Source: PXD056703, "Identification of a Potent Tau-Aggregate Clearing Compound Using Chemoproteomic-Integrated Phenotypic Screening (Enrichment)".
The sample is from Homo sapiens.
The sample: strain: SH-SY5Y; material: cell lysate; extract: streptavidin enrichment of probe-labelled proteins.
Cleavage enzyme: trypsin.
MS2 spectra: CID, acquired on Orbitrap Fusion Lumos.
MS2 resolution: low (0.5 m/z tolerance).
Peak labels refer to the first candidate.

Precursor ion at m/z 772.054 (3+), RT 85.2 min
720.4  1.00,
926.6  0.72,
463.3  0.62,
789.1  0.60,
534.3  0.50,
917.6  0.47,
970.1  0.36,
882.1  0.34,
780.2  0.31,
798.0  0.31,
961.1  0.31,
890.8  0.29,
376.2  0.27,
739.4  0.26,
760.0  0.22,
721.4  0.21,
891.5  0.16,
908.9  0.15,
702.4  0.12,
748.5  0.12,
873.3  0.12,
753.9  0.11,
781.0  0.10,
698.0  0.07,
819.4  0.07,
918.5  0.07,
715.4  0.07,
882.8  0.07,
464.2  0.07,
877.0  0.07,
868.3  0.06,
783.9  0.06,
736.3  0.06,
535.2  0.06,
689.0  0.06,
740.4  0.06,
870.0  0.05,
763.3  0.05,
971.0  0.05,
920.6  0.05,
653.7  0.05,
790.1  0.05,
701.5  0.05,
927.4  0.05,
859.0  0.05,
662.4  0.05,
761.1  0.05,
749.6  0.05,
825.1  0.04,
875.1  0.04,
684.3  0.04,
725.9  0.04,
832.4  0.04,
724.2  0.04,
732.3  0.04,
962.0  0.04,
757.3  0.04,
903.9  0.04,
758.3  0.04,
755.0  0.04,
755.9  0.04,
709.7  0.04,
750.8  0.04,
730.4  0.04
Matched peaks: 376.2 y1 +K(+229.16), 463.3 y2 +S, 534.3 y3 +A, 720.4 y4 +W, 819.4 y5 +V, 920.6 y6 +T, 873.3 y13²⁺, 684.3 b6, 662.4 b11²⁺, 748.5 b13²⁺ +AT, 798.0 b14²⁺ +V, 890.8 b15²⁺ +W, 926.6 b16²⁺ +A, 970.1 b17²⁺ +S, 702.4 y4-H2O, 739.4 b13-H2O²⁺, 789.1 b14-H2O²⁺, 882.1 b15-H2O²⁺, 917.6 b16-H2O²⁺, 961.1 b17-H2O²⁺, 464.2 y2 13C, 535.2 y3 13C, 721.4 y4 13C
Proposed peptide: LFTAHNNM(+15.99)TNYATVWASK(+229.16)
Probability correct: 99%
Chemical formula: C101[13C]4H157N26[15N]O30S
Monoisotopic mass: 2313.1415 Da
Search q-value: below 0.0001
Protein: ATP-dependent RNA helicase A (DHX9, Q08211)
Taxon: Homo sapiens
Order not fixed by the main ion series: L1-H5, N7-Y11